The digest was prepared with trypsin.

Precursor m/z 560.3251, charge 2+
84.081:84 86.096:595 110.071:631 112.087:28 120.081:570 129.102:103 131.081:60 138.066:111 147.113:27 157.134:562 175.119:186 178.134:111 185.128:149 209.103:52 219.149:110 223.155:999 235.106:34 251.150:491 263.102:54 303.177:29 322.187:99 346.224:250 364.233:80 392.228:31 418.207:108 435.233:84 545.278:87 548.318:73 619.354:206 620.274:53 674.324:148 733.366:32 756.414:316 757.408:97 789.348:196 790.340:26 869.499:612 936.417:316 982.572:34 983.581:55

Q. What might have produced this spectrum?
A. HILHALPYR (99%)

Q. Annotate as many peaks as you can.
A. 86.10 immonium L/I; 110.07 immonium H; 112.09 immonium R-NH3; 175.12 y1; 209.10 int(HA); 223.16 a2; 251.15 b2; 322.19 int(LHA); 346.22 b3-H2O; 364.23 b3; 418.21 y3-NH3; 435.23 y3; 548.32 y4; 619.35 y5; 756.41 y6; 869.50 y7; 982.57 y8
Probable co-eluting peptide: AIFDENQQR, 2+, precursor 560.77. Ions: 185.13 b2; 303.18 y2; 545.28 y4; 674.32 y5; 789.35 y6; 936.42 y7